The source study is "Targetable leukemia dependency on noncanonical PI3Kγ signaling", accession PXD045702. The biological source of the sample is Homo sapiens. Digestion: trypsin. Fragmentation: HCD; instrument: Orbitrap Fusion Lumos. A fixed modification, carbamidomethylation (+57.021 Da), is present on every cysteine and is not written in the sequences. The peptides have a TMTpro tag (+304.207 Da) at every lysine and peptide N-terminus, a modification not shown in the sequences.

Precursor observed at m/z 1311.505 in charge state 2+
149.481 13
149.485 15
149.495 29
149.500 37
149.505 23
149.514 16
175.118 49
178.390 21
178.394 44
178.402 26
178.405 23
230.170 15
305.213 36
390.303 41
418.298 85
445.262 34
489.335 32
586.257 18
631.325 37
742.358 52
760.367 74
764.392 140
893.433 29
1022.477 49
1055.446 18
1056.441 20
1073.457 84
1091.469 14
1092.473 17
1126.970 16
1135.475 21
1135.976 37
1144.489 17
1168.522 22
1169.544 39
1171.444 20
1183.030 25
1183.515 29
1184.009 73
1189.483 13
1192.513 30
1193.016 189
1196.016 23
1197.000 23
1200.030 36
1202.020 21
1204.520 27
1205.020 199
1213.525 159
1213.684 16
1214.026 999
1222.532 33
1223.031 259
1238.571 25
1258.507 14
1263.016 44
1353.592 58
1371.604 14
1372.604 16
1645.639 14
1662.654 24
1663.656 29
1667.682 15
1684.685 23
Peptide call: IACDEEFS(+79.97)DS(+79.97)EDEGEGGRR (0.99)
PTMs: phosphorylation on S8 and phosphorylation on S10
Theoretical neutral mass: 2620.9951 Da
Cleavages seen: 11 of 18
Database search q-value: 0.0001
Protein match: Histone deacetylase 2 (HDAC2, Q92769)
Protein's organism: Homo sapiens
Neutral mass: 2620.995 Da
Order taken from the database: C3-D4, S8-D9, S10-D12, G14-E15, G16-R18
Identified fragments:
149.481 13 unknown
149.485 15 unknown
149.495 29 unknown
149.500 37 unknown
149.505 23 unknown
149.514 16 unknown
175.118 49 y1
178.390 21 unknown
178.394 44 unknown
178.402 26 unknown
178.405 23 unknown
230.170 15 unknown
305.213 36 intact tag
390.303 41 a1
418.298 85 b1
445.262 34 y4
489.335 32 b2
586.257 18 unknown
631.325 37 y6
742.358 52 y7-H2O
760.367 74 y7
764.392 140 b4
893.433 29 b5
1022.477 49 b6
1055.446 18 unknown
1056.441 20 unknown
1073.457 84 y10-H3PO4
1091.469 14 unknown
1092.473 17 unknown
1126.970 16 unknown
1135.475 21 unknown
1135.976 37 unknown
1144.489 17 unknown
1168.522 22 unknown
1169.544 39 b7
1171.444 20 y10
1183.030 25 unknown
1183.515 29 unknown
1184.009 73 unknown
1189.483 13 unknown
1192.513 30 unknown
1193.016 189 unknown
1196.016 23 unknown
1197.000 23 unknown
1200.030 36 unknown
1202.020 21 unknown
1204.520 27 unknown
1205.020 199 unknown
1213.525 159 unknown
1213.684 16 unknown
1214.026 999 unknown
1222.532 33 unknown
1223.031 259 unknown
1238.571 25 b8-H3PO4
1258.507 14 unknown
1263.016 44 unknown
1353.592 58 b9-H3PO4
1371.604 14 unknown
1372.604 16 unknown
1645.639 14 unknown
1662.654 24 unknown
1663.656 29 unknown
1667.682 15 unknown
1684.685 23 unknown